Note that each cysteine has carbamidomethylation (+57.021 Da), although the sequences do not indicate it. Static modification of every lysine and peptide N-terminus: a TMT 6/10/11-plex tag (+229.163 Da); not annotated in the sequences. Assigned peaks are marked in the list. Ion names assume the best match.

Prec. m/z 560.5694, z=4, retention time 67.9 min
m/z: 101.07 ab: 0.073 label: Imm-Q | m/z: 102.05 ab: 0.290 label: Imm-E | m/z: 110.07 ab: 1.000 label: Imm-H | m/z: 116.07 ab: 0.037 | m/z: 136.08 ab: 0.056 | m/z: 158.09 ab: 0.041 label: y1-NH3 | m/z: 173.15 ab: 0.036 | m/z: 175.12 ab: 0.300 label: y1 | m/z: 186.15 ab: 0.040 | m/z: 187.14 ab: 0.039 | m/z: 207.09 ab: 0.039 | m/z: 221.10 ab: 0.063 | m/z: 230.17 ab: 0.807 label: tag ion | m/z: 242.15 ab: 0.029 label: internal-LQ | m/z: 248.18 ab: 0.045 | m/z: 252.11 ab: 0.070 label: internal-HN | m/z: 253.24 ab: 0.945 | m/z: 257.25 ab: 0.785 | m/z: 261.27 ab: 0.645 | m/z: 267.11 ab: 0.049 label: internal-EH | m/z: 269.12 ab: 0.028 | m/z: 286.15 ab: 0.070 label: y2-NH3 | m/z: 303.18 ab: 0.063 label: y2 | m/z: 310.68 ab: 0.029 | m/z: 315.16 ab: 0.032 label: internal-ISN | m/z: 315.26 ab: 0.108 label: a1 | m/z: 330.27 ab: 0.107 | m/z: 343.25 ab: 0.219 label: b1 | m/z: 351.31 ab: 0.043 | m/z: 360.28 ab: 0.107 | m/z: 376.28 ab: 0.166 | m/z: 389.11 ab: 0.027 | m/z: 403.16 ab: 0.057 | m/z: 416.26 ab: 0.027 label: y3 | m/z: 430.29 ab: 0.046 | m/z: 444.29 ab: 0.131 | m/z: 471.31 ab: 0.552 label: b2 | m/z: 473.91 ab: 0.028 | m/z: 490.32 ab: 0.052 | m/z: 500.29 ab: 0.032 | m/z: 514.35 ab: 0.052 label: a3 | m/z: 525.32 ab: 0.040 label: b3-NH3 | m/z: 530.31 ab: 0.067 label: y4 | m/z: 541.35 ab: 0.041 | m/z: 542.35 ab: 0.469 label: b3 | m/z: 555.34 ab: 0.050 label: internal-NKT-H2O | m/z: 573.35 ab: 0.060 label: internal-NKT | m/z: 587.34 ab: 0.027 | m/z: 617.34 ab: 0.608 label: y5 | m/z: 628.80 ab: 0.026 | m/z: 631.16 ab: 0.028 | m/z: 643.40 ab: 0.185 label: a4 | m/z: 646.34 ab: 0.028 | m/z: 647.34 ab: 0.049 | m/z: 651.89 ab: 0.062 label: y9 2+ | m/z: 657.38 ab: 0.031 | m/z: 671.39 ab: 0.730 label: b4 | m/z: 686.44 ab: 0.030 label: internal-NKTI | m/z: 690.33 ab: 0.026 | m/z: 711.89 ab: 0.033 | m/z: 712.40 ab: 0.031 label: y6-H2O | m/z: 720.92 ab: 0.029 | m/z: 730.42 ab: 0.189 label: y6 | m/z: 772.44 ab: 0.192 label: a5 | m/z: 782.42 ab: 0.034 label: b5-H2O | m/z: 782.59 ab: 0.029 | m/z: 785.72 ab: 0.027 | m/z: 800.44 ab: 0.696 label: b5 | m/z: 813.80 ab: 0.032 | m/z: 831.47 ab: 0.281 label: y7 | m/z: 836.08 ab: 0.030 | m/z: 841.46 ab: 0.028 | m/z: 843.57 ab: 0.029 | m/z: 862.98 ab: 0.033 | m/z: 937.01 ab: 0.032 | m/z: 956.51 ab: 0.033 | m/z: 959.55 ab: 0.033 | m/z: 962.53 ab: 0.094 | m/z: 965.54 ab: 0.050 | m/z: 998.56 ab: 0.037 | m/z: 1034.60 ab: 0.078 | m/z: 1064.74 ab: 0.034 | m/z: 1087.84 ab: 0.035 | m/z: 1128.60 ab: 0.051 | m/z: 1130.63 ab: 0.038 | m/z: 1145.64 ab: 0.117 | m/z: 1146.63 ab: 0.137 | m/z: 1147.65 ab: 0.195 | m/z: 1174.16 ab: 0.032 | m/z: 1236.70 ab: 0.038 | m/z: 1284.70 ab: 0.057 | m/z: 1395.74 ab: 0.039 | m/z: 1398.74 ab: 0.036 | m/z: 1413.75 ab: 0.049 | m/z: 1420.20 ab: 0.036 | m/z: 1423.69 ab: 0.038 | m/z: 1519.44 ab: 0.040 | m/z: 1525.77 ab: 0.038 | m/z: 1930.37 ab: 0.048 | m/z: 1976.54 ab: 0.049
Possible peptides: {"IQAEEHNKTISNLQR": "99%"}
Modifications: only the fixed ones
Intensity explained: 57%
Taxon: Mytilus galloprovincialis
Observed mass: 2238.248 Da

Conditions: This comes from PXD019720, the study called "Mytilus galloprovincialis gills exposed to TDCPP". The analysed material came from Mytilus galloprovincialis. Proteins were subjected to digestion with trypsin. The instrument used was LTQ Orbitrap Elite.